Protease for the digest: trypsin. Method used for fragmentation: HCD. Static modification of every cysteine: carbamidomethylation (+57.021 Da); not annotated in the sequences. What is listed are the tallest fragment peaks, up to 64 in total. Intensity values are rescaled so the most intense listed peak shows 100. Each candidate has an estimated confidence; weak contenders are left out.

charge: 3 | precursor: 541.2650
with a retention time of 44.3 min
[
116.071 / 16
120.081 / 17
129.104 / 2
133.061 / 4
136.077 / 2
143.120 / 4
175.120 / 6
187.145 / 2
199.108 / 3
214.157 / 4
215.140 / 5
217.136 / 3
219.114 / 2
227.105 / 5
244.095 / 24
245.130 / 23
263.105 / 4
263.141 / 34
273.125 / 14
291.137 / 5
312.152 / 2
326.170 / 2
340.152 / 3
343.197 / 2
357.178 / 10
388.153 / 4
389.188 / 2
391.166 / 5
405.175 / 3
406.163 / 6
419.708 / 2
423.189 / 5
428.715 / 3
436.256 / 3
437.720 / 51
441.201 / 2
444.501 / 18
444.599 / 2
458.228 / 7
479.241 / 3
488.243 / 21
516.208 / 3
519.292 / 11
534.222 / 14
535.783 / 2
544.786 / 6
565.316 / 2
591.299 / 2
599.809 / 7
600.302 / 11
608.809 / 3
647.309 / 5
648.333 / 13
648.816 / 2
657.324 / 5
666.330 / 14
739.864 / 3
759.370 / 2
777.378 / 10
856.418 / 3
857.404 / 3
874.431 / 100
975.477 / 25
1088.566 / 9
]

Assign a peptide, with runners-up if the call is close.
[Acetyl]-TFDQLTPEESKER
Match confidence: 99%
Next best: none

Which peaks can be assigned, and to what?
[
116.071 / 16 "a1"
120.081 / 17 "imm. F"
129.104 / 2 "?"
133.061 / 4 "?"
136.077 / 2 "?"
143.120 / 4 "?"
175.120 / 6 "y1"
187.145 / 2 "int(LT-28)"
199.108 / 3 "int(TP)"
214.157 / 4 "?"
215.140 / 5 "int(LT)"
217.136 / 3 "?"
219.114 / 2 "?"
227.105 / 5 "int(PE)"
244.095 / 24 "int(DQ)"
245.130 / 23 "?"
263.105 / 4 "int(FD)"
263.141 / 34 "a2"
273.125 / 14 "b2-18"
291.137 / 5 "b2"
312.152 / 2 "?"
326.170 / 2 "?"
340.152 / 3 "?"
343.197 / 2 "int(QLT)"
357.178 / 10 "int(DQL)"
388.153 / 4 "b3-18"
389.188 / 2 "?"
391.166 / 5 "int(FDQ)"
405.175 / 3 "?"
406.163 / 6 "b3"
419.708 / 2 "?"
423.189 / 5 "?"
428.715 / 3 "y7-18^2"
436.256 / 3 "?"
437.720 / 51 "y7^2"
441.201 / 2 "?"
444.501 / 18 "?"
444.599 / 2 "?"
458.228 / 7 "int(DQLT)"
479.241 / 3 "y8-18^2"
488.243 / 21 "y8^2"
516.208 / 3 "b4-18"
519.292 / 11 "y4"
534.222 / 14 "b4"
535.783 / 2 "y9-18^2"
544.786 / 6 "y9^2"
565.316 / 2 "?"
591.299 / 2 "?"
599.809 / 7 "y10-18^2"
600.302 / 11 "y10-17^2"
608.809 / 3 "?"
647.309 / 5 "b5"
648.333 / 13 "y5"
648.816 / 2 "?"
657.324 / 5 "y11-18^2"
666.330 / 14 "y11^2"
739.864 / 3 "y12^2"
759.370 / 2 "y6-18"
777.378 / 10 "y6"
856.418 / 3 "y7-18"
857.404 / 3 "y7-17"
874.431 / 100 "y7"
975.477 / 25 "y8"
1088.566 / 9 "y9"
]

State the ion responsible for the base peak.
The signal at m/z 874.431 corresponds to y7, namely the last 7 residues (PEESKER), charge 1+.

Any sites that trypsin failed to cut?
Missed after K11; count 1.

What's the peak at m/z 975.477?
Identity of m/z 975.477: y8 - the last 8 residues (TPEESKER), charge 1+.

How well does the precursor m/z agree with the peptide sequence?
Taking 541.2617 as the calculated m/z, the error equals +6.2 ppm.